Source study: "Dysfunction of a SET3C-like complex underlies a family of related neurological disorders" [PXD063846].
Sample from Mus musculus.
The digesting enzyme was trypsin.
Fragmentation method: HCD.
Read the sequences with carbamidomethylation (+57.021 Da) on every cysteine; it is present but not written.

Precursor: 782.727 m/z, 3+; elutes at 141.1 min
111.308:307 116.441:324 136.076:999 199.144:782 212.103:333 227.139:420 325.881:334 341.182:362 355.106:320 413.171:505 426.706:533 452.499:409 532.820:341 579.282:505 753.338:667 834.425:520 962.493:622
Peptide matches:
#1 (+26)-SINPDEAVAYGAAVQAAILM(ox)GDK, 40%
Precursor neutral mass: 2345.159 Da
Peak identities: imm Y = 136.08, a2 = 199.14, int NP = 212.10, b2 = 227.14, b3 = 341.18, y5 = 579.28, b7 = 753.34, y8 = 834.43, y9 = 962.49